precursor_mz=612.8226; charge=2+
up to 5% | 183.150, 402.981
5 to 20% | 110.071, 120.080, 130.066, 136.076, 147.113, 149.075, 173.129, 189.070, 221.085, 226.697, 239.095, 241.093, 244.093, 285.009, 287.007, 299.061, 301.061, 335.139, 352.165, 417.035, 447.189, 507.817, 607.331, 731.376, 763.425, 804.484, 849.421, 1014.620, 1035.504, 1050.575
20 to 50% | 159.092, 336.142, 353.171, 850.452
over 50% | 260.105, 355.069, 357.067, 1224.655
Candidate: SSSISGVWVFR [85%] or another sequence or form [15%]
Modified residues: none
Mass error: +0.6 ppm
Intensity explained: 18%
Bonds covered: 4 of 10
Protein: Elongation factor 1-gamma (EEF1G, P26641)
Position in protein: 368-378
Species: Homo sapiens
Observed mass: 1223.631 Da
Termini: one end was not made by the enzyme
Peak assignments: 120.080 imm. F, 159.092 imm. W, 244.093 b3-H2O, 607.331 y4, 763.425 y6, 850.452 y7, 1050.575 y9

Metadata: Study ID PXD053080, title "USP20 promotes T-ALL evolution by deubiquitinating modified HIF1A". Taxon: Homo sapiens. Proteins were proteolysed with trypsin. Instrument = Orbitrap Exploris 480. Peaks come from MaxQuant's processed lists, in which most multiply charged fragments are given as 1+.